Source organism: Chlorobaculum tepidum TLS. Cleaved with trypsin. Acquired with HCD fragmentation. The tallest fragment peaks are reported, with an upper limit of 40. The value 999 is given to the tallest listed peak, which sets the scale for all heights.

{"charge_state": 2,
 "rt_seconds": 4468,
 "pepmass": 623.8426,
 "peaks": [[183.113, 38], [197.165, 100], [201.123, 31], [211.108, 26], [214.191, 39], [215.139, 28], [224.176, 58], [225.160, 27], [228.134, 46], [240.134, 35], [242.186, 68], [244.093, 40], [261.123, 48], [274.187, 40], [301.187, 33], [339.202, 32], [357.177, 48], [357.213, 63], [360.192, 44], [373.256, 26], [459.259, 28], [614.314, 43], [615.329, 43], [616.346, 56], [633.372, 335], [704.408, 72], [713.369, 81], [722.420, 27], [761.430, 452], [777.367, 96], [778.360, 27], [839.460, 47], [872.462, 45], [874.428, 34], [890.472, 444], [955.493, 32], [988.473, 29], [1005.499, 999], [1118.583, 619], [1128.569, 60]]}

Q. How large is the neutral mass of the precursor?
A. First m/z − 1.00728, then × 2: 1245.671 Da.

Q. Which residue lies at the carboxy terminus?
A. Arginine (R).

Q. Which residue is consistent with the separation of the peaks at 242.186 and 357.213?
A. The gap is 115.027, which matches aspartate (D), residue mass 115.027.

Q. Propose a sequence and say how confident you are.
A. KLDEGAPYVVR - 99%

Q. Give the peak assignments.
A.
a2: 214.191
b2-H2O: 224.176
b2-NH3: 225.160
b2: 242.186
int PY: 261.123
y2: 274.187
b3-H2O: 339.202
b3: 357.213
int PYV: 360.192
y3: 373.256
int PYVV: 459.259
b6: 614.314
precursor-NH3 2+: 615.329
y5-NH3: 616.346
y5: 633.372
y6: 704.408
y7: 761.430
y8-H2O: 872.462
b8: 874.428
y8: 890.472
b9-H2O: 955.493
y9-NH3: 988.473
y9: 1005.499
y10: 1118.583

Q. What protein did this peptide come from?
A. Glutamate--tRNA ligase (gltX, Q9F724), residues 153 to 163.

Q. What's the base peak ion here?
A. Peak at m/z 1005.499, assigned y9: the last 9 residues (DEGAPYVVR), charge 1+.

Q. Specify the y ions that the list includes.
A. y2, y3, y5, y6, y7, y8, y9 and y10.